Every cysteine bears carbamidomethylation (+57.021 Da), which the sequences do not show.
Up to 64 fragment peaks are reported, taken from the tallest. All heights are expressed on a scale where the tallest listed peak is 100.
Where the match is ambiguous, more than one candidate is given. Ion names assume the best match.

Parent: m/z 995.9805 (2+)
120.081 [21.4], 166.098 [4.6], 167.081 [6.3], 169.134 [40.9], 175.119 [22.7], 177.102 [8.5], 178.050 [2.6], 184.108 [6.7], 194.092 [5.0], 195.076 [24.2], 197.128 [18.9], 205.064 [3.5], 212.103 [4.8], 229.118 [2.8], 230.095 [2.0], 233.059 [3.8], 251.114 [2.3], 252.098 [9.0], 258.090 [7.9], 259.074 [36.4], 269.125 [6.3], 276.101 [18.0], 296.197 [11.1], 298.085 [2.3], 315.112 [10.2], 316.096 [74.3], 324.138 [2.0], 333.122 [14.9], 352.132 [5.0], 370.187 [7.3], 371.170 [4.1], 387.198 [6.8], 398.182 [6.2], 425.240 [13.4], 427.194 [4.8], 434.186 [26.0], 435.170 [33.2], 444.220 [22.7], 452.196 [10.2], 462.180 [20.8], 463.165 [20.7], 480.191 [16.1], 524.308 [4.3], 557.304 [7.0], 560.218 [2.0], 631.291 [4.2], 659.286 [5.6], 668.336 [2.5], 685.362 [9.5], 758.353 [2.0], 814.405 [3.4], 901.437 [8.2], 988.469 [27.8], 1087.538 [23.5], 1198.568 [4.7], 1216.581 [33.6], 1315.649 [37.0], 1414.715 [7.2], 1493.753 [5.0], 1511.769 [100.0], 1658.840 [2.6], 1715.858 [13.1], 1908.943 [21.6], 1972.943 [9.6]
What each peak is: 175.12 y1, 387.20 y3, 444.22 y4, 557.30 y5, 685.36 y6, 814.41 y7, 901.44 y8, 988.47 y9, 1087.54 y10, 1216.58 y11, 1315.65 y12, 1414.72 y13, 1511.77 y14, 1658.84 y15, 1715.86 y16, 276.10 b2, 333.12 b3, 480.19 b4, 427.19 y4-NH3, 668.34 y6-NH3, 1198.57 y11-H2O, 1493.75 y14-H2O, 212.10 b2-CH4SO, 258.09 b2-H2O, 259.07 b2-NH3, 269.13 b3-CH4SO, 315.11 b3-H2O, 316.10 b3-NH3, 462.18 b4-H2O, 463.17 b4-NH3, 560.22 b5-NH3, 659.29 b6-NH3, 758.35 b7-NH3, 452.20 a4, 169.13 int. PV-CO, 197.13 int. PV, 205.06 int. M(+15.99)G, 229.12 int. VE, 296.20 int. PVV, 352.13 int. M(+15.99)GF, 425.24 int. PVVE, 524.31 int. PVVEV, 120.08 imm. F
Top hit: QM(+15.99)GFPVVEVSSEQIGPDR
Probability: 99%
Mods: oxidation on M2
Calculated monoisotopic mass: 1989.9466 Da
Error: -0.1 ppm
Explained intensity: 79%
Cleavages seen: 15 of 17
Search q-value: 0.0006
Neutral mass: 1989.946 Da
Stretches of unproven order: Q1-M2, P16-D17

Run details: The study's record names Spodoptera frugiperda and Trichoplusia ni. Experimental condition: strain: Sf21; material: cells; extract: tryptic peptides, high pH reversed-phase prefractionated; method: MaxQuant Andromeda peak list, HCD FTMS. Digestion was done with trypsin. Where isotope peaks gave a fragment's charge, it was converted to its singly charged m/z.